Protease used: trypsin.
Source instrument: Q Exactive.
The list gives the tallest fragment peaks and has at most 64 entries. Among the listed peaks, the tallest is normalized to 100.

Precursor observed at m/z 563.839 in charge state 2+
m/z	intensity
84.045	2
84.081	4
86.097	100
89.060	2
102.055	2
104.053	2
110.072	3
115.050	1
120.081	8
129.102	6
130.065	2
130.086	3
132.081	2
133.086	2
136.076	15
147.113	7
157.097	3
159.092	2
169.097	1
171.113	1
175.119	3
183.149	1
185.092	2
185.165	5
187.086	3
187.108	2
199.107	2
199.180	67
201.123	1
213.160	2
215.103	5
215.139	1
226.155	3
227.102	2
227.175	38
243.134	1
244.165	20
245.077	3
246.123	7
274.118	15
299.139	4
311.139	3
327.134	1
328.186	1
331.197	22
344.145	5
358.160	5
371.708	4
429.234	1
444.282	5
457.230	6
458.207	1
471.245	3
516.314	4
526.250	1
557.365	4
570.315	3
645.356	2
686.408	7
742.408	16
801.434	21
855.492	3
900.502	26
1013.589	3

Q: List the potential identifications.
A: LLVDELISPK
Match probability: 0.99
Other possibilities: none found

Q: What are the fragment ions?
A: {"84.045": "immonium E-H2O", "84.081": "immonium K-NH3", "86.097": "immonium L/I", "102.055": "immonium E", "129.102": "y1-H2O", "130.086": "y1-NH3", "147.113": "y1", "157.097": "internal SP-CO", "185.092": "internal SP", "185.165": "internal LV-CO", "187.108": "internal VD-CO", "199.180": "a2", "201.123": "internal IS", "213.160": "internal LV", "215.103": "internal VD", "215.139": "internal EL-CO", "226.155": "y2-H2O", "227.175": "b2", "243.134": "internal EL", "244.165": "y2", "245.077": "internal DE", "328.186": "internal LVD", "331.197": "y3", "344.145": "internal VDE", "358.160": "internal DEL", "444.282": "y4", "457.230": "internal LVDE", "471.245": "internal DELI", "557.365": "y5", "570.315": "b5", "686.408": "y6", "801.434": "y7", "900.502": "y8", "1013.589": "y9"}
Further peaks fit a co-eluting peptide: SWLPELVER (2+), giving y1 175.119, b2 274.118, y4 516.314, y5 645.356, y6 742.408, y7 855.492